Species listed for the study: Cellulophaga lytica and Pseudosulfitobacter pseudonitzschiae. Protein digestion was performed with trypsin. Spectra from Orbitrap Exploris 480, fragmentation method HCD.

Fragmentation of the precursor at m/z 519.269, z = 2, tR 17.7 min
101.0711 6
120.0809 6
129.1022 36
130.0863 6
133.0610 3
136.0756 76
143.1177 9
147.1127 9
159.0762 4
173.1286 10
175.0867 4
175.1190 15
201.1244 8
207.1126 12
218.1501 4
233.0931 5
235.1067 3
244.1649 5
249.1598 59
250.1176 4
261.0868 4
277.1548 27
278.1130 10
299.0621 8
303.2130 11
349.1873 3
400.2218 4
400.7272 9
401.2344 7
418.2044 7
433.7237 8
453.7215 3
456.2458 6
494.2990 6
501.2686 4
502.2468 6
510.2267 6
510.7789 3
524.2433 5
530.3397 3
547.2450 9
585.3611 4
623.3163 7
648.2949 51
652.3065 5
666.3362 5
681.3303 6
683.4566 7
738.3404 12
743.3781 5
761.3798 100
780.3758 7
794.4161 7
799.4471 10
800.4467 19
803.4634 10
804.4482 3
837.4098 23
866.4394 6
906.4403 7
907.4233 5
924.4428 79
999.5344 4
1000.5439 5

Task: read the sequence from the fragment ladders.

The precursor at m/z 519.269, charge 2+, has a neutral mass of 1036.523 Da.

The y series goes from the C-terminus, and its starting value is water plus a proton (19.018):
y1 175.1190: +156.1012 = R
y3 418.2044: +243.0854 = a mass that would fit D + Q, or E + N, or G + W
y4 547.2450: +129.0406 = E
y5 648.2949: +101.0499 = T
y6 761.3798: +113.0849 = L/I
y7 924.4428: +163.0630 = Y
From: last y ion; to: whole peptide (MH+); difference: 113.09 = L/I

Together the steps give LYLTE(243.0854 Da)R, with each open stretch written as its mass. L = Leu or Ile.

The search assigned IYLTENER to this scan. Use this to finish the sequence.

243.0854 = NE (calculated 243.086)
Its calculated mass is 1036.519 Da, and the precursor gives 1036.523.

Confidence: 0.99
Labelled peaks:
- y1, 175.1190
- y3, 418.2044
- y4, 547.2450
- y5, 648.2949
- y6, 761.3798
- y7, 924.4428
- b2, 277.1548
- y7-H2O, 906.4403
- y7-NH3, 907.4233
- y7-H2O++, 453.7215
- a2, 249.1598
- Y immonium, 136.0756